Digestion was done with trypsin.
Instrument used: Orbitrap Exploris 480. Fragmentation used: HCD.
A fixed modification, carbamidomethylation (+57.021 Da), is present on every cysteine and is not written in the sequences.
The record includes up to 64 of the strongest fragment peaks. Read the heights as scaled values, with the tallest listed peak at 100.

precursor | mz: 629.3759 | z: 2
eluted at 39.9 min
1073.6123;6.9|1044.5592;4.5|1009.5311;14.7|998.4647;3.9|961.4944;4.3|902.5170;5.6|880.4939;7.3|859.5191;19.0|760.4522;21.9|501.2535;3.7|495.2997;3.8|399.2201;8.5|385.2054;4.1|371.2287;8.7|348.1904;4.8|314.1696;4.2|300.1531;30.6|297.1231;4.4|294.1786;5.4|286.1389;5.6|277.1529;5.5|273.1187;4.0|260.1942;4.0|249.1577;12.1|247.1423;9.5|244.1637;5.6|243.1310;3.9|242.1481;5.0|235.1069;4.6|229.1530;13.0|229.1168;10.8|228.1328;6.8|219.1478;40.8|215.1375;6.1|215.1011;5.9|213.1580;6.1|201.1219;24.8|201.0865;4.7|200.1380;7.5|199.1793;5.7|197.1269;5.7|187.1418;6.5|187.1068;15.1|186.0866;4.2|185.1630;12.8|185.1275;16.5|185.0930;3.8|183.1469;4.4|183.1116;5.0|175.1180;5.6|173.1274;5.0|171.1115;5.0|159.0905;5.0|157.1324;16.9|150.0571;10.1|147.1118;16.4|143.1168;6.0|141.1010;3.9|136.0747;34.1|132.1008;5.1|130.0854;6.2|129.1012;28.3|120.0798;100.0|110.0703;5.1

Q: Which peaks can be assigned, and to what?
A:
mz,ion
147.1118,y1 +K
260.1942,y2 +L
760.4522,y8
859.5191,y9 +V
1073.6123,y11 +DV
185.1275,b2 +LA
300.1531,b3 +D
399.2201,b4 +V
129.1012,y1-H2O
130.0854,y1-NH3
157.1324,a2
371.2287,a4
286.1389,int ADV
314.1696,int DVV
385.2054,int ADVV

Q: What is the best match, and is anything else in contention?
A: LADVVGSTAALLK
Chance of being right: 99%

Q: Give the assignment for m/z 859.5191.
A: Identity of m/z 859.5191: y9 - the last 9 residues (VGSTAALLK), charge 1+.

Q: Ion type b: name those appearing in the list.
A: b2, b3 and b4.